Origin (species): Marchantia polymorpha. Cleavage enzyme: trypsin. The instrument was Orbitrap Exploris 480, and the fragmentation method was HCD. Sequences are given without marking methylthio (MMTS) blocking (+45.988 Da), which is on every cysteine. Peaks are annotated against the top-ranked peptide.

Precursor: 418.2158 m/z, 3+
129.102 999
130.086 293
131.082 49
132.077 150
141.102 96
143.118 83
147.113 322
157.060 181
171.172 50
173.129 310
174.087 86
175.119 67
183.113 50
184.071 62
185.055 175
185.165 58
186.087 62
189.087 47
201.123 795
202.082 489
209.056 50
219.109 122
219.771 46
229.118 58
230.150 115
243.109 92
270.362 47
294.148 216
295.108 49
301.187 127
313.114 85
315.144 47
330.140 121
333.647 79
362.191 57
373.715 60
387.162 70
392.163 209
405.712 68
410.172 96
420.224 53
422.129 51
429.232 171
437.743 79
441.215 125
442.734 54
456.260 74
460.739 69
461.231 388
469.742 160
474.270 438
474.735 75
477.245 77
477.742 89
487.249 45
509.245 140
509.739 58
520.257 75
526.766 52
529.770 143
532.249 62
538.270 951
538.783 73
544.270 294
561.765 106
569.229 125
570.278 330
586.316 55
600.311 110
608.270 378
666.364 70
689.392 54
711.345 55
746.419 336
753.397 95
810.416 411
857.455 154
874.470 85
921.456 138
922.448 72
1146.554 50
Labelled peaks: 147.113 (y1 +K), 294.148 (y2 +M[Oxidation]), 441.215 (y3 +F), 538.270 (y4 +P), 666.364 (y5 +K), 753.397 (y6 +S), 810.416 (y7 +G), 405.712 (y7(2+)), 469.742 (y8(2+) +Q), 526.766 (y9(2+) +N), 570.278 (y10(2+) +S), 201.123 (b2 +IS), 129.102 (y1-18), 130.086 (y1-17), 230.150 (y2-64), 474.270 (y4-64), 520.257 (y4-18), 746.419 (y7-64), 373.715 (y7-64(2+)), 921.456 (y8-17), 437.743 (y8-64(2+)), 460.739 (y8-18(2+)), 461.231 (y8-17(2+)), 561.765 (y10-17(2+)), 183.113 (b2-18), 173.129 (a2), 330.140 (SNQ internal), 387.162 (SNQG internal), 392.163 (PFM[Oxidation] internal)
Proposed peptide: ISNQGSKPFM[Oxidation]K
Posterior probability: 0.99
Mods: oxidation on M10 | Precursor error: -2.1 ppm | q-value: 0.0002 | Neutral mass: 1251.626 Da | Order not fixed by the main ion series: none